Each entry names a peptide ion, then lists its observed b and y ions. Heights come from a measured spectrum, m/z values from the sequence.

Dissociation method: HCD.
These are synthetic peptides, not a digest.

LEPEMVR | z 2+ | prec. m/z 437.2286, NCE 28
175.119	5	y1
243.134	20	b2
274.187	2	y2
316.165	90	y5++
380.687	1	y6++
405.228	16	y3
534.270	18	y4
631.323	100	y5

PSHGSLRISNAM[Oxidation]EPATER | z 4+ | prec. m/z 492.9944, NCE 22
175.119	2	y1
185.092	1	b2
203.108	1	y3++
238.627	1	y4++
287.153	77	y5++
304.162	2	y2
322.151	1	b3
350.521	1	b10+++
351.674	1	y6++
368.198	1	b7++
374.200	14	b11+++
379.172	1	b4
405.209	16	y3
423.212	33	b12+++
424.741	1	b8++
425.192	5	y7++
460.711	2	y8++
466.226	38	b13+++
476.246	15	y4
498.577	4	b14+++
522.256	1	b15+++
525.278	19	b10++
549.942	1	y15+++
555.939	1	b16+++
560.797	97	b11++
573.299	100	y5
595.628	1	y16+++
624.639	1	y17+++
634.314	42	b12++
698.836	42	b13++
702.342	14	y6
782.880	1	b15++
849.377	1	y7

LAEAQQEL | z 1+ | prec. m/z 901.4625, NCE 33
132.102	27	y1
185.128	82	b2
261.145	10	y2
314.171	100	b3
385.208	74	b4
389.203	24	y3
513.267	50	b5
517.262	9	y4
588.299	5	y5
641.325	28	b6
717.341	1	y6
770.368	15	b7
788.378	1	y7

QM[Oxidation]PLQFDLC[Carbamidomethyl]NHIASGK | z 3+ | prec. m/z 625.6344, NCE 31
147.113	17	y1
204.134	13	y2
276.101	42	b2
291.166	36	y3
362.203	46	y4
443.714	5	y8++
475.287	25	y5
500.256	35	y9++
557.769	24	y10++
612.346	16	y6
614.297	19	b5
631.303	50	y11++
695.333	38	y12++
726.389	31	y7
751.875	29	y13++
800.401	100	y14++
876.392	5	b7
886.420	38	y8
999.504	25	y9
1114.531	22	y10
1261.599	31	y11
1389.658	6	y12

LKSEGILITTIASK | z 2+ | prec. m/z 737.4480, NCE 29
147.113	10	y1
234.145	20	y2
242.186	48	b2
305.182	18	y3
329.218	10	b3
418.266	6	y4
458.261	8	b4
515.282	6	b5
519.314	9	y5
620.361	26	y6
628.366	16	b6
680.906	44	y13++
733.445	22	y7
741.451	10	b7
846.529	39	y8
854.535	8	b8
955.582	2	b9
959.614	9	y9
1016.635	31	y10
1056.630	3	b10
1145.678	17	y11
1169.714	3	b11
1232.710	100	y12
1240.751	3	b12
1327.783	1	b13

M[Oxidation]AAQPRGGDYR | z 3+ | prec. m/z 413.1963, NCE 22
175.119	11	y1
219.080	13	b2
338.182	61	y2
410.707	49	y7++
474.736	24	y8++
510.254	100	y9++
545.773	60	y10++

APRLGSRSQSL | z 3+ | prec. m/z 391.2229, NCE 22
132.102	17	y1
219.134	8	y2
347.193	2	y3
369.722	2	b7++
413.238	2	b8++
477.267	47	b9++
502.286	2	y9++
520.783	100	b10++
550.812	17	y10++